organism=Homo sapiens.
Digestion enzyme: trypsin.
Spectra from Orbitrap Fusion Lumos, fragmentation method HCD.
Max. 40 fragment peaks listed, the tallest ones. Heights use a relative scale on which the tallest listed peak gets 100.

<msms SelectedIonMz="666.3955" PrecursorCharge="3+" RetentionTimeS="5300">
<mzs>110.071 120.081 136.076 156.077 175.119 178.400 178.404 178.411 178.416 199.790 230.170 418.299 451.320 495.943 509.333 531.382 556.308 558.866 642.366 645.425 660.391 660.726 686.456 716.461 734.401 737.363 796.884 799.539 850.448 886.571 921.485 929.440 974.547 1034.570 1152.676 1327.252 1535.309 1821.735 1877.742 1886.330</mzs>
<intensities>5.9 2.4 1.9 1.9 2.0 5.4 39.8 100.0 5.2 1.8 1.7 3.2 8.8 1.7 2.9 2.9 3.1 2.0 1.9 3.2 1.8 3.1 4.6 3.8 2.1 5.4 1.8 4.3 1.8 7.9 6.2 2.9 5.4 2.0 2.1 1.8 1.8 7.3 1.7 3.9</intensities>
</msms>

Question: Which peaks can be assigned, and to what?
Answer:
- 110.07: H immonium
- 175.12: y1
- 418.30: b1
- 531.38: b2
- 556.31: b7++
- 645.43: b3
- 660.39: precursor-H2O+++
- 660.73: precursor-NH3+++
- 686.46: y6
- 716.46: b4
- 799.54: y7
- 886.57: y8
- 974.55: b6
- 1152.68: y10

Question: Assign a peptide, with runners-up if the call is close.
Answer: (tmtpro)-LLNAEEHSIATLLLR - high, 99%

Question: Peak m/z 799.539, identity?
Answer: Peak at m/z 799.539, assigned y7: the last 7 residues (IATLLLR), charge 1+.

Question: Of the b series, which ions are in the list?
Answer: b1, b2, b3, b4, b6 and b7.

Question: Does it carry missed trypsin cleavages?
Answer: Missed sites: 0.

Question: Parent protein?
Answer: NudC domain-containing protein 1 (NUDCD1, Q96RS6), residues 172 to 186.